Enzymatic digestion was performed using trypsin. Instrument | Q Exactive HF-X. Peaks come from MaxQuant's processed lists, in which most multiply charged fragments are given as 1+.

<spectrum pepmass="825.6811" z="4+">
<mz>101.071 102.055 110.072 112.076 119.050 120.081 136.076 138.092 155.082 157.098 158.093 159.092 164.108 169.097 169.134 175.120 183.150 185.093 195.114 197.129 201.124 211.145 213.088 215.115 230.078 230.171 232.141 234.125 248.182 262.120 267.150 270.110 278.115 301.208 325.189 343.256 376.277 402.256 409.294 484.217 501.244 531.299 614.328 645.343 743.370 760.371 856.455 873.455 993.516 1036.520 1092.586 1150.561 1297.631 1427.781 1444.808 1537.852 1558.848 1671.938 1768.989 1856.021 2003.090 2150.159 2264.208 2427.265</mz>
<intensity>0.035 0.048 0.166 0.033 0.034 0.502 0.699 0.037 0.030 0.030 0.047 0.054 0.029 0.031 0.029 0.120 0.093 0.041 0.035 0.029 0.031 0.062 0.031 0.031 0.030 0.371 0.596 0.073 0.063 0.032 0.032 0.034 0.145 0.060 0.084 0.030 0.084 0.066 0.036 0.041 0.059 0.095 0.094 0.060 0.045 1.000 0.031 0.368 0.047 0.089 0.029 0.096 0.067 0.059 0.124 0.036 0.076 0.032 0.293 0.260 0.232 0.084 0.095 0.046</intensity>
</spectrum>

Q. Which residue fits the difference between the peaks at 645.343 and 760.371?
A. The residue mass of aspartate (D) is 115.027, which matches the gap of 115.028.

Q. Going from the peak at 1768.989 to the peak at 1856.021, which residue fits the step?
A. The spacing comes out at 87.032. That corresponds to serine (S), residue mass 87.032.

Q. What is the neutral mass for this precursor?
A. M = (m/z − 1.00728) × 4 = 3298.695 Da.

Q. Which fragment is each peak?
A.
175.120 y1 +R
232.141 y2 +G
501.244 y5 +GPD
614.328 y6 +I
743.370 y7 +E
856.455 y8 +I
993.516 y9 +H
1092.586 y10 +V
1444.808 y13 +PVR
1558.848 y14 +N
1671.938 y15 +L
1768.989 y16 +P
1856.021 y17 +S
2003.090 y18 +F
2150.159 y19 +F
2264.208 y20 +N
2427.265 y21 +Y
301.208 b1 +(+229.16)-A
402.256 b2 +T
531.299 b3 +E
645.343 b4 +N
760.371 b5 +D
873.455 b6 +I
1036.520 b7 +Y
1150.561 b8 +N
1297.631 b9 +F
158.093 y1-NH3
215.115 y2-NH3
484.217 y5-NH3
1427.781 y13-NH3
155.082 internal-GP
157.098 internal-SP-CO
169.134 internal-PV-CO
183.150 internal-PL-CO
185.093 internal-SP
197.129 internal-PV
211.145 internal-PL
213.088 internal-PD
230.078 internal-ND
234.125 internal-NF-CO
262.120 internal-NF
270.110 internal-GPD
278.115 internal-YN
325.189 internal-PLN
102.055 E immonium
110.072 H immonium
120.081 F immonium
136.076 Y immonium
230.171 tag ion

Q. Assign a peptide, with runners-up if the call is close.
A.
1. (+229.16)-ATENDIYNFFSPLNPVRVHIEIGPDGR (confidence 99%)

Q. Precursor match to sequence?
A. The calculated m/z equals 825.6807; accordingly, the error equals +0.5 ppm.

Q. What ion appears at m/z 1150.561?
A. Peak m/z 1150.561 -> b8: the first 8 residues (ATENDIYN), charge 1+.

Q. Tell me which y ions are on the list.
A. y1, y2, y5, y6, y7, y8, y9, y10, y13, y14, y15, y16, y17, y18, y19, y20 and y21.